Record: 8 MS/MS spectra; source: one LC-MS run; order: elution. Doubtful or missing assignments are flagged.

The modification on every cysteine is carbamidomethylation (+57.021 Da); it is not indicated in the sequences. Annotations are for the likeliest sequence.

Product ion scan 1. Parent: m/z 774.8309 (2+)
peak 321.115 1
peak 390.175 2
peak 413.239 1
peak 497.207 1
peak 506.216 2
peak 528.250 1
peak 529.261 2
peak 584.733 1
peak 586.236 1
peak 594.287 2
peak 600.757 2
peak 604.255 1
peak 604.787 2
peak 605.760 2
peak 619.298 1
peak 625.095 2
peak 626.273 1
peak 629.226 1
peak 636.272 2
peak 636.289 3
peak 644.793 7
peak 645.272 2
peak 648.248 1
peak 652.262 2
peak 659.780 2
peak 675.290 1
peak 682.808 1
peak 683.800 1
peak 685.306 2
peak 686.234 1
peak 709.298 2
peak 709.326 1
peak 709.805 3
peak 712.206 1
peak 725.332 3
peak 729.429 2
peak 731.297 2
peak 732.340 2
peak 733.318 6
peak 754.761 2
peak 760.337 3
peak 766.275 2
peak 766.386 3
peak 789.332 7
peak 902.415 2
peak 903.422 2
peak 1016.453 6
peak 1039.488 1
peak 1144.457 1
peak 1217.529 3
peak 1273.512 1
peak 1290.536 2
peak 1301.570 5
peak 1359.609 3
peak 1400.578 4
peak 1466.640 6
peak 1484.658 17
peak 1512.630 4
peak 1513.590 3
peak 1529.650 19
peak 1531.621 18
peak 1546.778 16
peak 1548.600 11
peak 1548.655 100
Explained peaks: 528.250 -> y4 | 600.757 -> y10-NH3^2 | 629.226 -> b6-H2O | 636.272 -> y11-NH3^2 | 644.793 -> y11^2 | 675.290 -> y5 | 709.298 -> y12^2 | 709.805 -> y12^2 isotope | 725.332 -> y6-CH4SO | 732.340 -> a7 | 760.337 -> b7 | 789.332 -> y6 | 902.415 -> y7 | 1016.453 -> y8 | 1039.488 -> y9-CH4SO | 1217.529 -> y10 | 1273.512 -> b11 | 1400.578 -> y12-NH3 | 1548.655 -> p
Interpretation: MEANSNLNM[+15.9949]N[+0.9840]HTR
Probability: 85%
Next best: -
Molecular formula: C59H97N21O24S2
Error: +1.0 ppm
Observed mass: 1547.647 Da

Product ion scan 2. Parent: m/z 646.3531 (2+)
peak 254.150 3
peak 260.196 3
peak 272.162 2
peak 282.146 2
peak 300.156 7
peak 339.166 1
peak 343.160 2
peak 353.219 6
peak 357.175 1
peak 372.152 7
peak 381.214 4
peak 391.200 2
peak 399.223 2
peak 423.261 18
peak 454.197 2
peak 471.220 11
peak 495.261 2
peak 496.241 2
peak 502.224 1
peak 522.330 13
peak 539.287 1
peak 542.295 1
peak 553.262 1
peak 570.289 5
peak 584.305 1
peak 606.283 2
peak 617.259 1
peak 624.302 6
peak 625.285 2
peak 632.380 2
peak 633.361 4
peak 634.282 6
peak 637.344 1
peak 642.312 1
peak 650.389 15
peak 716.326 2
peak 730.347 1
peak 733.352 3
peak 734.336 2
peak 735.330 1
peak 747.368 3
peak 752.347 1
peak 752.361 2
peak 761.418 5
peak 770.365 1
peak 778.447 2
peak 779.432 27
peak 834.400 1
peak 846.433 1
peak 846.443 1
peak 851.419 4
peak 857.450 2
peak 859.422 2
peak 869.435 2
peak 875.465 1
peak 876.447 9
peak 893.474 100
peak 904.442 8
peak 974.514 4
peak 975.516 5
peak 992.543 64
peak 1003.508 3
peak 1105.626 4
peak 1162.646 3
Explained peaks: 260.196 -> y2 | 272.162 -> a3 | 282.146 -> b3-H2O | 300.156 -> b3 | 343.160 -> int. VNQ[+0.9840] | 357.175 -> int. Q[+0.9840]QV | 372.152 -> int. NQ[+0.9840]Q | 381.214 -> b4-H2O | 391.200 -> int. QVY | 399.223 -> b4 | 423.261 -> y3 | 471.220 -> int. VNQ[+0.9840]Q | 495.261 -> b5-H2O | 496.241 -> b5-NH3 | 522.330 -> y4 | 624.302 -> b6-H2O | 625.285 -> b6-NH3 | 633.361 -> y5-NH3 | 637.344 -> p-H2O^2 | 642.312 -> b6 | 650.389 -> y5 | 752.361 -> b7-H2O | 770.365 -> b7 | 779.432 -> y6 | 851.419 -> b8-H2O | 869.435 -> b8 | 876.447 -> y7-NH3 | 893.474 -> y7 | 975.516 -> y8-NH3 | 992.543 -> y8 | 1105.626 -> y9 | 1162.646 -> y10
Interpretation: EGIVNQ[+0.9840]QVYLK
Probability: 98%
Next best: -
Molecular formula: C58H94N14O19
Error: +7.5 ppm
Protein: T9SS C-terminal target domain-containing protein (D1632_00030, A0A3M7LGI3)
Observed mass: 1290.692 Da

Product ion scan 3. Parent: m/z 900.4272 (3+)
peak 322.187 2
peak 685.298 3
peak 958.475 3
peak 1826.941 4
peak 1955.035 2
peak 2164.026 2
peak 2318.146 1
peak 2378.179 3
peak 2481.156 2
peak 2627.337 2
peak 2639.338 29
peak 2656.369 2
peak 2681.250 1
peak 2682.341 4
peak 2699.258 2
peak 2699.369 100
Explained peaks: 2164.026 -> y18 | 2481.156 -> y21 | 2699.258 -> p
Interpretation: FATTDPLSEKFPYNSTYAFQ[+0.9840]ENK
Probability: 15%
Next best: FATTDPLSEKFPYNSTYAFQEN[+0.9840]K, 10%; FATTDPLSEKFPYN[+0.9840]STYAFQENK, 10%
These differ only in where the modification sits.
Observed mass: 2698.260 Da

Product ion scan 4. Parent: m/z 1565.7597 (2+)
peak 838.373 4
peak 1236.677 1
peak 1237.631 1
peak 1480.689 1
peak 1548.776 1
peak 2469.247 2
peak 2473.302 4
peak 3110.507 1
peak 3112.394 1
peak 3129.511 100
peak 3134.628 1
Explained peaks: 838.373 -> y7 | 1480.689 -> b15 | 1548.776 -> y14 | 3129.511 -> p
Interpretation: YINGGVDTTSSTNAVTPSQITALGMWDTTK with an M+1 precursor
Probability: 55%
Next best: -
Observed mass: 3129.505 Da (M+1 peak)

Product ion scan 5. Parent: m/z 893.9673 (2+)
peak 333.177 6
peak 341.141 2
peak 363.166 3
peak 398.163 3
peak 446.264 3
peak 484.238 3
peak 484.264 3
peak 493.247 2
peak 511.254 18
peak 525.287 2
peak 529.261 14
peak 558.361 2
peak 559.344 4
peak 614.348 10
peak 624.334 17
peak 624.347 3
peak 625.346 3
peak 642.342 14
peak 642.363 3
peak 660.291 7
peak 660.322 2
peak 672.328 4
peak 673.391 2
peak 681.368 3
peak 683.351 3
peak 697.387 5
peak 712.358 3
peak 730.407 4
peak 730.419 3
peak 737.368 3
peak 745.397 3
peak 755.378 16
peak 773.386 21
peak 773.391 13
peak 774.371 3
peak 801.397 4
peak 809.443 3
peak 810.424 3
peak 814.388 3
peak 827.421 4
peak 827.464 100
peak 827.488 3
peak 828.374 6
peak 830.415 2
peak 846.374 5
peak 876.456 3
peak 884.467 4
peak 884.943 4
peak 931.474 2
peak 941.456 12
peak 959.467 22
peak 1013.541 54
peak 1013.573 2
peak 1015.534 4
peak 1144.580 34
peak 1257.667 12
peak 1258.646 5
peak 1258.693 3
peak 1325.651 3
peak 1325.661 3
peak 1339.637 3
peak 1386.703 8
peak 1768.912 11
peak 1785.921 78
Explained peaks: 333.177 -> y3 | 446.264 -> y4 | 511.254 -> b6-H2O | 529.261 -> b6 | 559.344 -> y5 | 614.348 -> a7 | 624.334 -> b7-H2O | 642.342 -> b7 | 673.391 -> y6 | 730.407 -> y7 | 755.378 -> b8-H2O | 773.386 -> b8 | 810.424 -> y8-NH3 | 827.464 -> y8 | 884.467 -> p-H2O^2 | 884.943 -> p-NH3^2 | 931.474 -> a9 | 941.456 -> b9-H2O | 959.467 -> b9 | 1013.541 -> y9 | 1144.580 -> y10 | 1257.667 -> y11 | 1386.703 -> y12 | 1785.921 -> p
Interpretation: LGTGAELMWPGNIIQ[+0.9840]GK with an M+1 precursor
Probability: 85%
Next best: -
Molecular formula: C80H128N20O24S
Observed mass: 1785.920 Da (M+1 peak)

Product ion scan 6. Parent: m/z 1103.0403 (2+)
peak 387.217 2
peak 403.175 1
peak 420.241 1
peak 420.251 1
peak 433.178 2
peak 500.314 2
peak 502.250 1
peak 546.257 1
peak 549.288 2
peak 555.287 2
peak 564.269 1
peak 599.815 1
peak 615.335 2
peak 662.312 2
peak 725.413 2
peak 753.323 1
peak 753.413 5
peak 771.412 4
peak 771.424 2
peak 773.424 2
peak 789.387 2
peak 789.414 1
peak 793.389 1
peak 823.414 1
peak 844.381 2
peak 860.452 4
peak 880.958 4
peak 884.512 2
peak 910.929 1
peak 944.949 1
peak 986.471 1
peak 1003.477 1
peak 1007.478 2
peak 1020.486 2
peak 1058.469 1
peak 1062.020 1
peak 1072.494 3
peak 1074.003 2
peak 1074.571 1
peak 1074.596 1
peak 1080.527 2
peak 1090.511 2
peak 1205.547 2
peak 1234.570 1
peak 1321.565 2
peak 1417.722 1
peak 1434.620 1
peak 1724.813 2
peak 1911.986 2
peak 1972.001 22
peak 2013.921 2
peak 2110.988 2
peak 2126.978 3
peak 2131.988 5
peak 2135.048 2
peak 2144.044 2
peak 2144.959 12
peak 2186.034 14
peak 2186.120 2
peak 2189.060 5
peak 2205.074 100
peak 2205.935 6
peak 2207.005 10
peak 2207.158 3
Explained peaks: 387.217 -> b4 | 420.241 -> y4 | 500.314 -> b5 | 546.257 -> y10^2 | 549.288 -> y5 | 615.335 -> b6 | 753.413 -> b8-H2O | 771.424 -> b8 | 844.381 -> y16-H2O^2 | 884.512 -> b9 | 1020.486 -> y9 | 1321.565 -> y12 | 2205.074 -> p
Interpretation: LSSVLDGVLDN[+0.9840]ANNGWESVSK
Probability: 40%
Next best: LSSVLDGVLDNANN[+0.9840]GWESVSK, 30%; LSSVLDGVLDNAN[+0.9840]NGWESVSK, 5%
These differ only in where the modification sits.
Observed mass: 2204.066 Da

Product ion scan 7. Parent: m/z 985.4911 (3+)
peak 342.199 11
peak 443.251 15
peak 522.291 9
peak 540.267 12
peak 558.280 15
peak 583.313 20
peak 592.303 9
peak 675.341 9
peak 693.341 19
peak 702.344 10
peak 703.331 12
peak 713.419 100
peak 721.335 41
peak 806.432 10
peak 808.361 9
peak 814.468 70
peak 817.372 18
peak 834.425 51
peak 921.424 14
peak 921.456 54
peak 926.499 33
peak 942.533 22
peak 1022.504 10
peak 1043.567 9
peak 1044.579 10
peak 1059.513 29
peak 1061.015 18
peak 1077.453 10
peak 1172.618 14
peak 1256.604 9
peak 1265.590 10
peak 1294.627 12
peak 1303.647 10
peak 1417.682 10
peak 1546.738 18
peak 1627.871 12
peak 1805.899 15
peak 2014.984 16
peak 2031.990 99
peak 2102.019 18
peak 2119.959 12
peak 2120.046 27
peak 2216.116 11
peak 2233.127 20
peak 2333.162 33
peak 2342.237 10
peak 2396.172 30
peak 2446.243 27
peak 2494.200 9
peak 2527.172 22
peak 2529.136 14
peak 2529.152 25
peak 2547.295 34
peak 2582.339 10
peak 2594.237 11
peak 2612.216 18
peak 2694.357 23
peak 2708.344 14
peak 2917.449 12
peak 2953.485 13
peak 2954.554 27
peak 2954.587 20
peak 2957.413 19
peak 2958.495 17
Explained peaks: 342.199 -> b3 | 443.251 -> b4 | 522.291 -> y9^2 | 540.267 -> b5-H2O | 558.280 -> b5 | 693.341 -> a6 | 703.331 -> b6-H2O | 713.419 -> y6 | 721.335 -> b6 | 806.432 -> a7 | 814.468 -> y7 | 834.425 -> b7 | 921.456 -> b8 | 942.533 -> y8 | 1043.567 -> y9 | 1044.579 -> y9 isotope | 1172.618 -> y10 | 1294.627 -> b11 | 1303.647 -> y11 | 1546.738 -> y13 | 2014.984 -> y17-H2O | 2102.019 -> y18-H2O | 2120.046 -> y18 | 2216.116 -> y19-NH3 | 2233.127 -> y19 | 2396.172 -> y20 | 2494.200 -> y21-NH3 | 2594.237 -> y22-H2O | 2612.216 -> y22 | 2708.344 -> y23-NH3
Interpretation: DILTDYLSPEFIQDMQ[+0.9840]TQTPEQIVK with an M+1 precursor
Probability: 90%
Next best: -
Molecular formula: C131H205N29O46S
Protein: MACPF domain-containing protein (D1632_02700, A0A3M7LDU7)
Observed mass: 2953.451 Da (M+1 peak)

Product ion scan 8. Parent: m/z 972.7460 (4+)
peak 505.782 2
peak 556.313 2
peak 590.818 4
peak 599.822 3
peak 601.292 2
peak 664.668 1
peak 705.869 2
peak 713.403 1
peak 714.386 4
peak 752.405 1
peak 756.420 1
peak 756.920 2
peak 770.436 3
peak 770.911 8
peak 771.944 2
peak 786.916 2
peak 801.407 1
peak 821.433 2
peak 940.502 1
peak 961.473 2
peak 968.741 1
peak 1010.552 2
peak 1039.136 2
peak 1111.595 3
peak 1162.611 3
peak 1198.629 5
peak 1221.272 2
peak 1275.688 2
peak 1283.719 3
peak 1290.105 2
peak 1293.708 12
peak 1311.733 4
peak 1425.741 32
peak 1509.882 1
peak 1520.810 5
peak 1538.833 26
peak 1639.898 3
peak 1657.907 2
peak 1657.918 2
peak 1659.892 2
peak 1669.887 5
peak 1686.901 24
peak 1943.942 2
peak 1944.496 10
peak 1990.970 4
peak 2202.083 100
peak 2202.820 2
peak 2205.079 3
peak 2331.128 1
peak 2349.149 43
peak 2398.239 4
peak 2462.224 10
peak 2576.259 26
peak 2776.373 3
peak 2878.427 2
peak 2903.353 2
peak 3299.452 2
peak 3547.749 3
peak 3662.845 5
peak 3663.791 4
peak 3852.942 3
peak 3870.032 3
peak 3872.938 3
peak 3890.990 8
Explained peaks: 505.782 -> b9^2 | 556.313 -> b10^2 | 590.818 -> b11-H2O^2 | 599.822 -> b11^2 | 940.502 -> b17-NH3^2 | 1010.552 -> b9 | 1111.595 -> b10 | 1198.629 -> b11 | 1283.719 -> a12 | 1293.708 -> b12-H2O | 1311.733 -> b12 | 1425.741 -> b13 | 1520.810 -> b14-H2O | 1538.833 -> b14 | 1990.970 -> y17 | 2202.083 -> y19 | 2331.128 -> y20-H2O | 2349.149 -> y20 | 2398.239 -> y21-CH4SO | 2462.224 -> y21 | 2576.259 -> y22 | 2776.373 -> y24
Interpretation: LINDTKDPITSINLFPNPVIDILHVTNM[+15.9949]TSEDYK with an M+1 precursor
Probability: 25%
Next best: LINDTKDPITSIN[+0.9840]LFPNPVIDILHVTNM[+15.9949]TSEDYK, 20%
A deamidated peptide is hard to tell from a heavier isotope of the unmodified one.
Observed mass: 3886.955 Da (M+1 peak)

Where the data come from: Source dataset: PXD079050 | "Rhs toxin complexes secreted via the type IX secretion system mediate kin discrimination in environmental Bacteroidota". The analysed material came from Chryseobacterium nematophagum. The sample: material: culture supernatant (secreted proteins); genotype: wild type; time: overnight culture; extract: TCA precipitation. Cleavage enzyme: trypsin. For these measurements the instrument was timsTOF HT.